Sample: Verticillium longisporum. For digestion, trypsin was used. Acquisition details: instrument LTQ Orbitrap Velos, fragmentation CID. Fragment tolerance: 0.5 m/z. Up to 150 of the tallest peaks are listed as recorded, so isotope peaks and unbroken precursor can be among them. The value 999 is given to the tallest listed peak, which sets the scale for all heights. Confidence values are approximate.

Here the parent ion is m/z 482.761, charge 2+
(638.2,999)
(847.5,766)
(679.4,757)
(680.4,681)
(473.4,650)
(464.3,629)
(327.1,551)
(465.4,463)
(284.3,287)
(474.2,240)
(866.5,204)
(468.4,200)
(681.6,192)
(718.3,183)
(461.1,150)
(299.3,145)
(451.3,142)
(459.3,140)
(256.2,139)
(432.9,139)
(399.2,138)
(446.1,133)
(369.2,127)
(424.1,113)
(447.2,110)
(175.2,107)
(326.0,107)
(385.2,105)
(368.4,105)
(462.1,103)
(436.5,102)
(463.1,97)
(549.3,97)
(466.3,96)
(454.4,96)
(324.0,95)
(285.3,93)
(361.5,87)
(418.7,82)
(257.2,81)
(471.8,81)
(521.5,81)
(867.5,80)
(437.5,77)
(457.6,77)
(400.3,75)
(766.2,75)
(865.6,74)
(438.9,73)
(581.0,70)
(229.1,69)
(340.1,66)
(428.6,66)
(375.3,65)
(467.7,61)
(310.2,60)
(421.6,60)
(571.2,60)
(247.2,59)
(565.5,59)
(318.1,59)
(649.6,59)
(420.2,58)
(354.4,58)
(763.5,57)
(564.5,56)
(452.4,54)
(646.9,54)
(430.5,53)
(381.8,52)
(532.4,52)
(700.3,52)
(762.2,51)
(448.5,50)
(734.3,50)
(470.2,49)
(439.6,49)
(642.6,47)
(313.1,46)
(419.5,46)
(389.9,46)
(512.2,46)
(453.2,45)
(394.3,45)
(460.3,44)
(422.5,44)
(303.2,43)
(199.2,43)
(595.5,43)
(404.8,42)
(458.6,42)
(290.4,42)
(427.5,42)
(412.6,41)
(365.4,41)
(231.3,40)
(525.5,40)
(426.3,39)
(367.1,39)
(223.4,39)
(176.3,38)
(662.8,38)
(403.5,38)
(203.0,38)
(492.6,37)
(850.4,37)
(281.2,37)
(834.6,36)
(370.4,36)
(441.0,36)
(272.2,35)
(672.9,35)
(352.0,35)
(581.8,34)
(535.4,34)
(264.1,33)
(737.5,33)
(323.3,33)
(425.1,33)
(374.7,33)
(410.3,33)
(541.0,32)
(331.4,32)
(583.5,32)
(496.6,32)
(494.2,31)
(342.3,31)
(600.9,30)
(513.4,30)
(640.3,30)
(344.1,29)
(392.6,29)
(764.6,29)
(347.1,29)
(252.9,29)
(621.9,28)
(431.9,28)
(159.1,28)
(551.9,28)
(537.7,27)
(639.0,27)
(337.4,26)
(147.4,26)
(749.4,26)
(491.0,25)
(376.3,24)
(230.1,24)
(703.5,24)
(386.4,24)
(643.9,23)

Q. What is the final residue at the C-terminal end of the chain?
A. Valine, V.

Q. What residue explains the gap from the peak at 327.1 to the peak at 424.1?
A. The gap amounts to 97.0; the matching residue is proline (P) at residue mass 97.1.

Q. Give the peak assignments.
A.
638.2 y5
199.2 b2 +VV
256.2 b3 +G
327.1 b4 +A
424.1 b5 +P
571.2 b6 +F
718.3 b7 +F
847.5 b8 +E
473.4 precursor-H2O++
425.1 b5 iso1

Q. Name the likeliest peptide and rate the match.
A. VVGAPFFEV, confident

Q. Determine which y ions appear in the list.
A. y5.

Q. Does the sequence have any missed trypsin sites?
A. Missed cleavages: none.